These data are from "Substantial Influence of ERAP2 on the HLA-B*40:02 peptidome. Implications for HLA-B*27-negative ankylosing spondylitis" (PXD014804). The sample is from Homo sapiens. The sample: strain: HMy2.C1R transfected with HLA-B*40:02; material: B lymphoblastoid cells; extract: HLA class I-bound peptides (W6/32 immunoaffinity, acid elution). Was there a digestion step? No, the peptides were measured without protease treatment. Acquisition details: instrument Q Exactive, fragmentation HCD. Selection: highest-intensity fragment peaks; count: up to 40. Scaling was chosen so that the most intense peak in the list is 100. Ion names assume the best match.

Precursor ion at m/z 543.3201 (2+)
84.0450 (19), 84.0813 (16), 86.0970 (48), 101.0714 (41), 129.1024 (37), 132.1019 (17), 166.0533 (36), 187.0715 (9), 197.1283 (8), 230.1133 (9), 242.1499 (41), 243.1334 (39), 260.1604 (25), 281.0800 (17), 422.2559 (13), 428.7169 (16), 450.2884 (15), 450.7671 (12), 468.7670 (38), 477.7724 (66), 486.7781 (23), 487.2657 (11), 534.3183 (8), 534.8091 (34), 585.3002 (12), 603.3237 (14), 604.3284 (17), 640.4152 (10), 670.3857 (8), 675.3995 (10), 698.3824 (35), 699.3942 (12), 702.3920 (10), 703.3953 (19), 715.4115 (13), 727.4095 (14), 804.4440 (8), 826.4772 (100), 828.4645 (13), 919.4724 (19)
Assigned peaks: 132.10 is y1; 260.16 is y2; 450.29 is y7++; 187.07 is b2; 585.30 is b5; 698.38 is b6; 826.48 is b7; 477.77 is b8++; 242.15 is y2-H2O; 243.13 is y2-NH3; 468.77 is b8-H2O++; 670.39 is a6; 534.32 is prec-H2O++; 534.81 is prec-NH3++; 84.05 is immonium E-H2O; 84.08 is immonium K-NH3; 86.10 is immonium L/I; 101.07 is immonium Q
Interpretation: GEIRELKQL, fairly high; alternatively DAREILKQI, very low
More than one sequence is compatible with the scan.
PTMs: none
Calculated mass: 1084.6241 Da
Matched intensity: 63%
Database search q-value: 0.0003
Source protein: Coiled-coil domain-containing protein 85B (CCDC85B, Q15834)
Taxon: Homo sapiens
Neutral mass: 1084.626 Da